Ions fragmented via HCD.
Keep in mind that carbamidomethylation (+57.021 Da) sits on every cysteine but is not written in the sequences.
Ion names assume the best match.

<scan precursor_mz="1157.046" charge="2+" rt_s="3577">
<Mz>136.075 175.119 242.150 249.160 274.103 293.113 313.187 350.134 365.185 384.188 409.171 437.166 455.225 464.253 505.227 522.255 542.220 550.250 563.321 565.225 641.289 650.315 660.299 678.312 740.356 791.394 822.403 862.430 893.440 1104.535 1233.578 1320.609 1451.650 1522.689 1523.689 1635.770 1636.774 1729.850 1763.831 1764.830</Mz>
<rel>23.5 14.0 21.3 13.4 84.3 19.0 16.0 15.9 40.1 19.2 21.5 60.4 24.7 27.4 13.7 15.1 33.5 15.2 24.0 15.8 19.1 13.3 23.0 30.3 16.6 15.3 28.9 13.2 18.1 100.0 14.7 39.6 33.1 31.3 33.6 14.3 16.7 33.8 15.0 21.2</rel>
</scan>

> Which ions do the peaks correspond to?
y3 +SMK 365.185
y4 +V 464.253
y5 +V 563.321
y8 +GSD 822.403
y9 +A 893.440
y11 +PN 1104.535
y12 +E 1233.578
y13 +S 1320.609
y14 +M 1451.650
y15 +A 1522.689
y16 +L 1635.770
y18 +GA 1763.831
b3 +SGE 274.103
b4 +Y 437.166
b5 +I 550.250
b7 +GA 678.312
b8 +L 791.394
b9 +A 862.430
b7-H2O 660.299
a4 409.171
a5 522.255
a7 650.315
int. IGA 242.150
int. EY 293.113
int. GALA 313.187
int. GEY 350.134
int. PNAGSD 542.220
immonium Y 136.075
y15 iso1 1523.689
y16 iso1 1636.774
y18 iso1 1764.830

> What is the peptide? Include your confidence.
SGEYIGALAMSEPNAGSDVVSMK - 0.99